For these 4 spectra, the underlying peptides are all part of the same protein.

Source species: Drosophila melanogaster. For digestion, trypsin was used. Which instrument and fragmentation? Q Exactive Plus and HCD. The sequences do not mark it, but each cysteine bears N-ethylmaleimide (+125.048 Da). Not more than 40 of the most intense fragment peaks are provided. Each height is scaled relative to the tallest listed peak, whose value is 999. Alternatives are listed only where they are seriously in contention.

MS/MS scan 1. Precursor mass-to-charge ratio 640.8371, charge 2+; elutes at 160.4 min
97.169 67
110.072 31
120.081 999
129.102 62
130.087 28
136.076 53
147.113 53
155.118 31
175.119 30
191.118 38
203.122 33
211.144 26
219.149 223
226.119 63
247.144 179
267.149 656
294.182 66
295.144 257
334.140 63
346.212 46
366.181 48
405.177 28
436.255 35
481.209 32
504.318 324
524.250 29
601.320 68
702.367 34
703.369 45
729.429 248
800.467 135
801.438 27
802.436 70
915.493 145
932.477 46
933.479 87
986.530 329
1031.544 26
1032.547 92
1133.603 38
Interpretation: FFADAPQPLFK (prob. 99%)
Assigned peaks:
97.169 67 ?
110.072 31 ?
120.081 999 imm(F)
129.102 62 y1-H2O
130.087 28 y1-NH3
136.076 53 ?
147.113 53 y1
155.118 31 ?
175.119 30 ?
191.118 38 ?
203.122 33 ?
211.144 26 internal-PL
219.149 223 ?
226.119 63 internal-PQ
247.144 179 ?
267.149 656 a2
294.182 66 y2
295.144 257 b2
334.140 63 internal-FAD
346.212 46 ?
366.181 48 b3
405.177 28 internal-FADA
436.255 35 internal-PQPL
481.209 32 b4
504.318 324 y4
524.250 29 ?
601.320 68 ?
702.367 34 ?
703.369 45 ?
729.429 248 y6
800.467 135 y7
801.438 27 ?
802.436 70 ?
915.493 145 y8
932.477 46 ?
933.479 87 ?
986.530 329 y9
1031.544 26 ?
1032.547 92 ?
1133.603 38 y10

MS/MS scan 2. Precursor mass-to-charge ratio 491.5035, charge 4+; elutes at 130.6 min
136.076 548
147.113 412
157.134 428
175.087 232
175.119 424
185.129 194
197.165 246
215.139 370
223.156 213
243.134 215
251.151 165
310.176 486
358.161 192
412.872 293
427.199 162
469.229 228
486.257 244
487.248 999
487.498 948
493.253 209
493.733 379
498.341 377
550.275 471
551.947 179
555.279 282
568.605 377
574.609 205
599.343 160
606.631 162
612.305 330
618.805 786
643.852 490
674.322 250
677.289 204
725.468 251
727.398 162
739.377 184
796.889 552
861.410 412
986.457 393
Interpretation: KLEDLQHIFERDEYK (prob. 99%)
Assigned peaks:
136.076 548 imm(Y)
147.113 412 y1
157.134 428 ?
175.087 232 ?
175.119 424 ?
185.129 194 ?
197.165 246 ?
215.139 370 internal-LE-CO
223.156 213 internal-HI-CO
243.134 215 internal-LE
251.151 165 internal-HI
310.176 486 y2
358.161 192 internal-LED
412.872 293 y9^3+
427.199 162 ?
469.229 228 b4-NH3
486.257 244 b4
487.248 999 p-NH3^4+
487.498 948 p-NH3^4+ isotope
493.253 209 y11^3+
493.733 379 y7^2+
498.341 377 ?
550.275 471 y8^2+
551.947 179 b13^3+
555.279 282 ?
568.605 377 ?
574.609 205 y13^3+
599.343 160 b5
606.631 162 ?
612.305 330 y14^3+
618.805 786 y9^2+
643.852 490 ?
674.322 250 y10-NH3^2+
677.289 204 ?
725.468 251 ?
727.398 162 b6
739.377 184 y11^2+
796.889 552 y12^2+
861.410 412 y13^2+
986.457 393 y7

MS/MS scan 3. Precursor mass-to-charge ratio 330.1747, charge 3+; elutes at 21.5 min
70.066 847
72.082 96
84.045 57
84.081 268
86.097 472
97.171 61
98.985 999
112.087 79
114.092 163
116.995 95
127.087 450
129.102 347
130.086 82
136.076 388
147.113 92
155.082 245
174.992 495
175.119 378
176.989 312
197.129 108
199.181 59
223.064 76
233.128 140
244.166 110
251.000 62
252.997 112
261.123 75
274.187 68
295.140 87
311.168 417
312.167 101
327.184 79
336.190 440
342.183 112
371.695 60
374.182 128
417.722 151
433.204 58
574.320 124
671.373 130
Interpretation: GPYPSDKPK (prob. 99%)
Assigned peaks:
70.066 847 imm(P)
72.082 96 ?
84.045 57 ?
84.081 268 imm(K-NH3)
86.097 472 ?
97.171 61 ?
98.985 999 ?
112.087 79 ?
114.092 163 ?
116.995 95 ?
127.087 450 a2
129.102 347 y1-H2O
130.086 82 y1-NH3
136.076 388 imm(Y)
147.113 92 y1
155.082 245 b2
174.992 495 ?
175.119 378 ?
176.989 312 ?
197.129 108 ?
199.181 59 ?
223.064 76 ?
233.128 140 ?
244.166 110 y2
251.000 62 ?
252.997 112 ?
261.123 75 ?
274.187 68 ?
295.140 87 ?
311.168 417 y8^3+
312.167 101 ?
327.184 79 y6-H2O^2+
336.190 440 y6^2+
342.183 112 ?
371.695 60 ?
374.182 128 ?
417.722 151 y7^2+
433.204 58 ?
574.320 124 y5
671.373 130 y6

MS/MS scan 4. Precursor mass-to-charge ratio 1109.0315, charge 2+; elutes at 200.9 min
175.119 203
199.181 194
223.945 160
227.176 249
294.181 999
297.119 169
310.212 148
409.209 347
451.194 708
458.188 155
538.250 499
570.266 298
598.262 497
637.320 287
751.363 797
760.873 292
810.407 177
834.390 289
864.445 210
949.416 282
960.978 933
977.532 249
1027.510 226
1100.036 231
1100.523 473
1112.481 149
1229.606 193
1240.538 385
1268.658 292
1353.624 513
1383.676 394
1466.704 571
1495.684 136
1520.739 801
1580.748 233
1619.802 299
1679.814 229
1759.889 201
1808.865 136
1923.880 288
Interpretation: [-17.0265]-QANPGFVHDYQLINVEDFK (prob. 99%)
Assigned peaks:
175.119 203 ?
199.181 194 internal-LI-CO
223.945 160 ?
227.176 249 internal-LI
294.181 999 y2
297.119 169 b3
310.212 148 ?
409.209 347 y3
451.194 708 b5
458.188 155 internal-NVED
538.250 499 y4
570.266 298 a6
598.262 497 b6
637.320 287 y5
751.363 797 y6
760.873 292 y12^2+
810.407 177 y13^2+
834.390 289 b8
864.445 210 y7
949.416 282 b9
960.978 933 y16^2+
977.532 249 y8
1027.510 226 ?
1100.036 231 p-H2O^2+
1100.523 473 p-NH3^2+
1112.481 149 b10
1229.606 193 ?
1240.538 385 b11
1268.658 292 y10
1353.624 513 b12
1383.676 394 y11
1466.704 571 b13
1495.684 136 ?
1520.739 801 y12
1580.748 233 b14
1619.802 299 y13
1679.814 229 b15
1759.889 201 ?
1808.865 136 b16
1923.880 288 b17

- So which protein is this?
  RNA helicase aquarius (salsa, Q7KSN8).

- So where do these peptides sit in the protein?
  GPYPSDKPK (801-809), FFADAPQPLFK (989-999), KLEDLQHIFERDEYK (1169-1183), QANPGFVHDYQLINVEDFK (1184-1202).

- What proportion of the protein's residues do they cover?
  Coverage = 54/1486 residues = 4%.